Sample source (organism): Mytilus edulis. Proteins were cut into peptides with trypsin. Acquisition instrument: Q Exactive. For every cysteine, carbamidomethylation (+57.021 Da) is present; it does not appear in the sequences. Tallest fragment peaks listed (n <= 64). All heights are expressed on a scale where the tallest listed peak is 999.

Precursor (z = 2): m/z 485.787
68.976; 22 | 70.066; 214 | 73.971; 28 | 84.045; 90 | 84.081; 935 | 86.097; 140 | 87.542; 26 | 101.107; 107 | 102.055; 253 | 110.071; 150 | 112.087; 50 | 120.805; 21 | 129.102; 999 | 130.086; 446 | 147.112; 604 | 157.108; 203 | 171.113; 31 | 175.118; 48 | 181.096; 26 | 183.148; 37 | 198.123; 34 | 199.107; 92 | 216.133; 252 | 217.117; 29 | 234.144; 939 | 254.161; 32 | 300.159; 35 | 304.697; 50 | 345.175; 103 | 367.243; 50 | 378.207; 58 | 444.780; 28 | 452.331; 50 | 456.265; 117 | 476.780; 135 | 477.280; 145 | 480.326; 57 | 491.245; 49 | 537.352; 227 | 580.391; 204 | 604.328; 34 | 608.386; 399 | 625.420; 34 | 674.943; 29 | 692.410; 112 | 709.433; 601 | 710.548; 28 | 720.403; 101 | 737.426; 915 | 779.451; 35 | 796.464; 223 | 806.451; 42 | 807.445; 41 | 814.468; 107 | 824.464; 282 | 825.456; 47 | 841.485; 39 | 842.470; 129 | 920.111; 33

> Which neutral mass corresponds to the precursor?
969.559 Da = 2 × (m/z − 1.00728).

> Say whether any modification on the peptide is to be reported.
Nope.

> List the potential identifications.
RPIIGAESK
Reliability: very high
Competing matches: none

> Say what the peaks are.
y1+	147.11
y2+	234.14
y5+	491.25
y6+	604.33
y8+	814.47
b2+	254.16
b3+	367.24
b4+	480.33
b5+	537.35
b6+	608.39
b6++	304.70
b7+	737.43
b8+	824.46
y1-H2O+	129.10
y1-NH3+	130.09
y2-H2O+	216.13
y2-NH3+	217.12
y3-H2O+	345.18
b7-NH3+	720.40
b8-H2O+	806.45
a4+	452.33
a6+	580.39
a7+	709.43
a8+	796.46
parent-H2O++	476.78
internal-IG	171.11
imm. P	70.07
imm. E-H2O	84.05
imm. K-NH3	84.08
imm. L/I	86.10
imm. K	101.11
imm. E	102.06
imm. R-NH3	112.09
parent-H2O++ iso1	477.28

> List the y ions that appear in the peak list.
y1, y2, y5, y6 and y8.

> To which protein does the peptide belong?
Fibronectin type-III domain-containing protein (MEDL_14975, A0A8S3R119), residues 405 to 413.

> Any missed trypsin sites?
The peptide contains none.

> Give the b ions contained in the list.
b2, b3, b4, b5, b6, b7 and b8.